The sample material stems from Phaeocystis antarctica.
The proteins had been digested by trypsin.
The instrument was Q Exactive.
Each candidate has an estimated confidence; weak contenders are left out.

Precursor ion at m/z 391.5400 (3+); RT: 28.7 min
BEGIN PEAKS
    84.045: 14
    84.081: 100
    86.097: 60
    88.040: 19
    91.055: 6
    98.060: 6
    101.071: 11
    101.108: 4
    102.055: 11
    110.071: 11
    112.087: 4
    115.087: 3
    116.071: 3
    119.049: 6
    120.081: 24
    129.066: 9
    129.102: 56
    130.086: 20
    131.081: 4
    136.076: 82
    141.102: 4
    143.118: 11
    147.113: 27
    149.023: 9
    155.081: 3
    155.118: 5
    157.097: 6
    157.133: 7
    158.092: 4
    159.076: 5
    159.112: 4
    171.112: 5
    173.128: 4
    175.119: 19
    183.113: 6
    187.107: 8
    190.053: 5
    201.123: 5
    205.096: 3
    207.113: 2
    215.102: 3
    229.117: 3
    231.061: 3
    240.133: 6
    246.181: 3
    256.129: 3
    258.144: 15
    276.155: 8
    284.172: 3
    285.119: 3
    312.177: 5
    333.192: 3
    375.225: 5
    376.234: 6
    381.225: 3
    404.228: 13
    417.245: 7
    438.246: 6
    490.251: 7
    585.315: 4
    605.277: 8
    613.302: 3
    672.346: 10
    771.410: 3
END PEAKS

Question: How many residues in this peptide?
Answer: Residues: 12.

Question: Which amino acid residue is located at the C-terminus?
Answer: The residue is lysine (K).

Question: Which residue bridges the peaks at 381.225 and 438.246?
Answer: The interval measures 57.021 and matches glycine (G), residue mass 57.021.

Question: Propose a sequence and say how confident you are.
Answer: VGASSVSFGPHK
Estimated confidence: high

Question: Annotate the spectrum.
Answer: 147.113 = y(1) | 284.172 = y(2) | 381.225 = y(3) | 438.246 = y(4) | 585.315 = y(5) | 672.346 = y(6) | 771.410 = y(7) | 157.097 = b(2) | 130.086 = y(1)-NH3 | 129.102 = a(2) | 84.081 = Imm-K-NH3 | 101.108 = Imm-K | 110.071 = Imm-H | 120.081 = Imm-F
Further peaks fit a co-eluting peptide: KFGAYDDVEK (3+), giving 276.155 = y(2) | 333.192 = b(3) | 375.225 = y(3) | 404.228 = b(4) | 490.251 = y(4) | 605.277 = y(5)